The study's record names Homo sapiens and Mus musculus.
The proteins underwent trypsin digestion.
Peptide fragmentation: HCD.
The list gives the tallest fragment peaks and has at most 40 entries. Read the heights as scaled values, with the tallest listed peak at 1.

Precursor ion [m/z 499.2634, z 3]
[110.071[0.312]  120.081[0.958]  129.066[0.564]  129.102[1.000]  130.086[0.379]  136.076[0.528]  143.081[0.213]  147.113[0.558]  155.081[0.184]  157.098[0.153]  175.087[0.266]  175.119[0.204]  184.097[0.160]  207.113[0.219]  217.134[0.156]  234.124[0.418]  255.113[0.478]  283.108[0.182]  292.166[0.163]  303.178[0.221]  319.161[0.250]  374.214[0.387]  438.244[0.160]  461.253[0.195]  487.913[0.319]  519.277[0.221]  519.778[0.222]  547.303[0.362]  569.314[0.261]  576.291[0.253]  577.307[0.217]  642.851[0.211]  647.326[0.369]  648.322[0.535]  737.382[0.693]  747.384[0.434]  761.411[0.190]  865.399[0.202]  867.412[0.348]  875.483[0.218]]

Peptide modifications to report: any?
No, there is none to report.

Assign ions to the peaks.
147.113 y1 +K, 319.161 y3 +GD, 519.277 y5 +TV, 648.322 y6 +E, 747.384 y7 +V, 875.483 y8 +K, 438.244 y8 2+, 519.778 y9 2+ +Y, 569.314 y10 2+ +V, 642.851 y11 2+ +F, 461.253 y12 3+ +P, 129.102 y1-H2O, 130.086 y1-NH3, 120.081 imm. F, 136.076 imm. Y

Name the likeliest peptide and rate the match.
NPFVYKVETVGDK (confidence 99%)